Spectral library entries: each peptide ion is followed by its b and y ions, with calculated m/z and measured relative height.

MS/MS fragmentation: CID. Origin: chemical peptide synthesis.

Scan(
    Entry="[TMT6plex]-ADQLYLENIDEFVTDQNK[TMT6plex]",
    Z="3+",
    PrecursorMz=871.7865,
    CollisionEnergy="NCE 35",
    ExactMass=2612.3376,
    mz_array=[301.207,376.276,416.234,417.730,467.264,490.319,540.798,544.293,605.319,618.377,657.377,662.833,719.375,733.404,776.396,820.440,834.452,840.918,897.460,933.520,978.991,1035.533,1062.567,1080.589,1157.076,1176.610,1209.631,1289.694,1324.658,1404.721,1437.742,1533.763,1680.828,1779.900],
    intensity_array=[4,35,3,2,8,40,5,5,2,27,17,4,4,45,4,37,100,88,2,58,1,1,41,14,1,16,3,32,9,7,1,16,8,5],
    ion=["b1","y1","b2","y5++","y6++","y2","y7++","b3","y8++","y3","b4","y9++","y10++","y4","y11++","b5","y5","y12++","y13++","y6","y14++","y15++","b7","y7","y17++","b8","y8","b9","y9","b10","y10","b11","y12","b13"]
)

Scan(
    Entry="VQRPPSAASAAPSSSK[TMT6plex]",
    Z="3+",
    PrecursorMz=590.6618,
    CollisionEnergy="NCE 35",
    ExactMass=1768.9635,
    mz_array=[367.716,368.709,376.276,403.234,438.753,447.743,463.308,481.288,482.269,483.262,517.788,518.780,550.340,553.306,567.307,610.823,637.372,645.349,654.339,693.875,697.855,734.425,736.410,771.925,805.462,807.447,965.516,1036.553],
    intensity_array=[55,3,6,9,2,1,9,1,1,12,2,100,7,1,6,6,4,3,11,1,11,48,4,1,3,2,3,19],
    ion=["y5++","b7++","y1","y6++","y7++","b9++","y2","b4","y8++","b10++","y9++","b11++","y3","y10++","b12++","b13++","y4","y12++","b14++","y13++","b15++","y5","b7","y14++","y6","b8","b10","b11"]
)

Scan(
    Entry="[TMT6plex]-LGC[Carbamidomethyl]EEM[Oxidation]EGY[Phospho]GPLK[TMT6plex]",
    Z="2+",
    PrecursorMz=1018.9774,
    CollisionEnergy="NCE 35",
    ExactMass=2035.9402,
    mz_array=[343.254,376.276,400.276,472.246,489.360,560.306,586.413,643.434,689.349,739.328,818.392,819.343,847.854,886.464,943.485,965.427,1072.528,1094.470,1151.491,1219.563,1348.606,1394.521,1451.542,1477.648,1548.595,1637.679,1661.679,1694.700],
    intensity_array=[12,84,6,1,6,14,25,53,35,4,45,20,15,19,100,82,3,37,10,18,5,18,11,6,2,2,32,9],
    ion=["b1","y1","b2","y6++","y2","b3","y3","y4","b4","y10++","b5","y11++","y12++","y5","y6","b6","y7","b7","b8","y8","y9","b9","b10","y10","b11","y11","b12","y12"]
)

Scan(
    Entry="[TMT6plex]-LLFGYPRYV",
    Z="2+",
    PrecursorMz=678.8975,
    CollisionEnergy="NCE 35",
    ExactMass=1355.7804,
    mz_array=[281.150,343.254,437.251,456.338,534.303,538.826,603.407,620.358,660.428,697.367,754.388,823.492,901.457,920.544,1014.541],
    intensity_array=[3,46,2,41,20,100,28,22,26,5,37,66,57,2,58],
    ion=["y2","b1","y3","b2","y4","b7++","b3","b8++","b4","y5","y6","b5","y7","b6","y8"]
)

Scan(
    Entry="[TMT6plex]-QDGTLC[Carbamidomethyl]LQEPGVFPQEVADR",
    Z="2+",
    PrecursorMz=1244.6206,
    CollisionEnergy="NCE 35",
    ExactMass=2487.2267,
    mz_array=[358.229,460.251,473.256,530.277,589.294,631.325,672.333,717.353,744.409,814.405,904.440,961.474,1017.524,1060.542,1117.564,1145.582,1214.616,1274.625,1343.659,1371.678,1428.699,1471.718,1527.767,1584.802,1674.836,1744.832,1857.916,1958.964],
    intensity_array=[2,4,27,3,2,10,1,2,13,32,15,30,15,4,9,35,100,61,14,2,5,7,19,11,19,11,4,1],
    ion=["b1","y4","b2","b3","y5","b4","y12++","y6","b5","y7","b6","y8","b7","y9","y10","b8","y11","b9","y12","b10","b11","y13","b12","y14","b13","y15","y16","y17"]
)

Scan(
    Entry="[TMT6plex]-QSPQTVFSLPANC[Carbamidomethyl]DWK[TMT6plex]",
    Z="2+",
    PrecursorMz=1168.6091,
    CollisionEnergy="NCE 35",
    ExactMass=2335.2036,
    mz_array=[358.229,376.276,445.261,562.355,670.372,677.382,771.420,837.413,870.488,946.482,951.456,989.998,1017.557,1022.493,1104.589,1119.545,1217.673,1232.630,1319.661,1385.763,1466.730,1499.806,1565.798,1666.846,1774.863,1891.957,1960.943,1978.989],
    intensity_array=[5,5,12,44,7,3,13,5,25,2,8,4,22,4,27,100,30,13,18,3,28,2,6,3,15,8,2,3],
    ion=["b1","y1","b2","y2","b4","y3","b5","y4","b6","y14++","y5","y15++","b7","y6","b8","y7","b9","y8","y9","b11","y10","b12","y11","y12","b14","y14","b15","y15"]
)

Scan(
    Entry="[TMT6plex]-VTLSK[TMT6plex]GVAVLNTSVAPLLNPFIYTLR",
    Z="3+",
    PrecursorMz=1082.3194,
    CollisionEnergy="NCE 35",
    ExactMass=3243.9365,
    mz_array=[552.314,572.379,607.897,657.431,673.895,709.414,713.974,770.995,812.466,821.519,865.035,909.519,914.569,950.088,987.660,998.614,1016.086,1023.562,1044.682,1051.604,1055.156,1111.698,1136.646,1143.750,1168.719,1214.787,1249.730,1308.278,1313.856,1346.783,1347.322,1417.820,1426.940,1428.854,1458.860,1479.378,1516.889,1535.920,1540.983,1603.921,1642.030,1819.011,1828.131,1899.168,1932.095],
    intensity_array=[3,3,6,11,4,2,12,9,3,9,18,13,28,100,1,2,2,12,3,2,11,5,5,2,14,2,2,1,2,60,30,28,2,2,4,1,5,2,2,5,1,2,2,3,2],
    ion=["y4","b7++","b8++","b9++","y11++","y12++","b10++","b11++","y6","b12++","b13++","y7","b14++","b15++","b5","b16++","y18++","y8","b6","y19++","b17++","b18++","y9","b7","b19++","b8","y10","y22++","b9","y11","b22++","y12","b10","b23++","y25++","b24++","y13","b25++","b11","y14","b12","y16","b14","b15","y17"]
)

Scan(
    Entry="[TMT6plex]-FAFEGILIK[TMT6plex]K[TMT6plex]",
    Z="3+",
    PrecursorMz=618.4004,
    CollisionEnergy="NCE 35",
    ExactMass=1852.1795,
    mz_array=[367.270,376.276,377.239,423.812,448.276,480.355,536.897,565.407,595.344,629.929,703.463,724.387,733.534,739.463,781.408,846.618,894.492,959.702,1007.576,1120.660,1129.807],
    intensity_array=[11,36,27,22,20,53,7,53,13,11,40,31,31,100,24,16,22,11,16,7,4],
    ion=["y2++","y1","b1","y3++","b2","y4++","y5++","y6++","b3","y7++","y8++","b4","y2","b9++","b5","y3","b6","y4","b7","b8","y6"]
)

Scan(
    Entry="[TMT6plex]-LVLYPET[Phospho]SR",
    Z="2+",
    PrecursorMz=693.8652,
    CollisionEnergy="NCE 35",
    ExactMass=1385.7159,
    mz_array=[262.151,286.607,343.254,416.665,442.323,443.165,473.208,522.742,555.407,572.208,669.260,718.470,815.523,832.324,944.565,945.408,1044.476,1125.579,1212.611],
    intensity_array=[68,2,63,3,30,16,8,6,63,51,63,100,72,24,43,39,37,1,9],
    ion=["y2","y4++","b1","y6++","b2","y3","y7++","y8++","b3","y4","y5","b4","b5","y6","b6","y7","y8","b7","b8"]
)

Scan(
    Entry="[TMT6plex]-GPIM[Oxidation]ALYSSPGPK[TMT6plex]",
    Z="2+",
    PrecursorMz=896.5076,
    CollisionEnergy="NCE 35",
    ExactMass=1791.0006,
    mz_array=[287.192,376.276,384.244,473.328,497.328,530.350,627.403,644.364,714.435,715.401,801.467,828.485,964.530,991.548,1077.614,1078.580,1148.651,1165.612,1295.687,1319.687,1416.740,1505.823],
    intensity_array=[4,5,1,20,9,9,100,7,23,18,30,17,25,17,13,23,18,29,4,7,1,4],
    ion=["b1","y1","b2","y2","b3","y3","y4","b4","y5","b5","y6","b6","y7","b7","y8","b8","y9","b9","y10","b11","b12","y12"]
)